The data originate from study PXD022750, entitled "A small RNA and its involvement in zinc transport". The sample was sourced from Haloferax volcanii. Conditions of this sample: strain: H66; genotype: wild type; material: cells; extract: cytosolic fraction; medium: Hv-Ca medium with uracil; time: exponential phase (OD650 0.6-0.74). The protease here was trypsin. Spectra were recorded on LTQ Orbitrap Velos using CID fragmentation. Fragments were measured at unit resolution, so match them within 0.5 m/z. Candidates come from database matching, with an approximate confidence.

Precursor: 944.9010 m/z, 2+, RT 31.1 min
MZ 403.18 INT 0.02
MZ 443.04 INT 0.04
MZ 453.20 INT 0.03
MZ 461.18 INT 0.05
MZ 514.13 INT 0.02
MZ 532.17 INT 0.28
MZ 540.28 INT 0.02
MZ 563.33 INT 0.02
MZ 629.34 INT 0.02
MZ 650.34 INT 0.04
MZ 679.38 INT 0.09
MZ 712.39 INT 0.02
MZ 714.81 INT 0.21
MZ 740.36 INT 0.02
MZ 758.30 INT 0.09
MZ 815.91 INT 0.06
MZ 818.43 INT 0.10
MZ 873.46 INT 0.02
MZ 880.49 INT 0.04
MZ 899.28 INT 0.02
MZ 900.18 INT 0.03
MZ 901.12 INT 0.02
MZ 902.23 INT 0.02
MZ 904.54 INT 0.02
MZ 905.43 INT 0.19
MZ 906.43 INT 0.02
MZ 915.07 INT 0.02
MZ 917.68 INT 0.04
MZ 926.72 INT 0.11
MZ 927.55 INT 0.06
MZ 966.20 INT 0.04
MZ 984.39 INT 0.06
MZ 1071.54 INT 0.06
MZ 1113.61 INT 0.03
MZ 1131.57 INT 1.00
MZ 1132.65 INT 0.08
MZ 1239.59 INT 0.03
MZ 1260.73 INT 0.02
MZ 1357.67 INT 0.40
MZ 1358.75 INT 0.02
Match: [Acetyl]-SESDAPEPESPASSEEAK (near certain)
Modifications: acetylation on the N-terminus | Chemical formula: C76H117N19O37 | Theoretical neutral mass: 1887.7858 Da | Mass error: +0.9 ppm | Residues the ladder does not order: S3-D4, P8-E9, P11-A12, S14-K18
Ions assigned:
mz,ion
563.33,y5
650.34,y6
818.43,y8
905.43,y9
453.20,y9++
1131.57,y11
1357.67,y13
679.38,y13++
714.81,y14++
815.91,y16++
880.49,y17++
461.18,b4
532.17,b5
629.34,b6
758.30,b7
984.39,b9
1071.54,b10
1239.59,b12
1113.61,y11-H2O
443.04,b4-H2O
514.13,b5-H2O
740.36,b7-H2O
906.43,y9 iso1
1132.65,y11 iso1
1358.75,y13 iso1